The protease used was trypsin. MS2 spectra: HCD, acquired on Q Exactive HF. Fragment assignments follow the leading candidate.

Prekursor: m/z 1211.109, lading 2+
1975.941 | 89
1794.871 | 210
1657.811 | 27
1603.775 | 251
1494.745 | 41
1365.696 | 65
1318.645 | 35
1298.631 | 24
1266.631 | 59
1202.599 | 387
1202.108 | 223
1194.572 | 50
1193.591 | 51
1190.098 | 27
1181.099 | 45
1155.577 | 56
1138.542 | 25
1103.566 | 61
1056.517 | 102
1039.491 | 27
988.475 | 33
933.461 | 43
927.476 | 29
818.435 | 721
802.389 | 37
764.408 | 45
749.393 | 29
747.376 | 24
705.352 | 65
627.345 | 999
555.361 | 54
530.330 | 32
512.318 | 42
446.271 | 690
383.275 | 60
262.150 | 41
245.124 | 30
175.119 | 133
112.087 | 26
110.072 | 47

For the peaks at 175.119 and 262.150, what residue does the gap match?
Observed 87.031, residue mass 87.032, matched to serine (S).

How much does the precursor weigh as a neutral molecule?
Computed: 2420.203 Da. Method: (m/z − 1.00728) × 2.

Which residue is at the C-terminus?
The residue is arginine (R).

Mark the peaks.
110.072,Imm-H
112.087,Imm-R-NH3
175.119,y(1)
245.124,y(2)-NH3
262.150,y(2)
383.275,b(3)
446.271,y(4)
512.318,b(4)
627.345,b(5)
705.352,y(7)
747.376,b(6)-NH3
764.408,b(6)
802.389,b(13)²⁺
818.435,y(8)
927.476,b(7)
933.461,y(9)
988.475,b(17)²⁺
1039.491,b(8)-NH3
1056.517,b(8)
1103.566,y(11)
1138.542,b(9)-NH3
1155.577,b(9)
1202.108,precursor-H2O²⁺
1202.599,precursor-NH3²⁺
1266.631,y(12)
1318.645,b(10)
1365.696,y(13)
1494.745,y(14)
1603.775,b(13)
1657.811,y(15)
1794.871,y(16)
1975.941,b(17)

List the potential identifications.
LLREDHYEVYGLDIGSDAISR
How sure: 0.99

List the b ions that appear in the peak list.
b3, b4, b5, b6, b7, b8, b9, b10, b13 and b17.

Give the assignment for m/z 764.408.
The peak at m/z 764.408 comes from b(6), that is, the first 6 residues (LLREDH), charge 1+.

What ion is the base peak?
The annotation at m/z 627.345 is b(5), which stands for the first 5 residues (LLRED), charge 1+.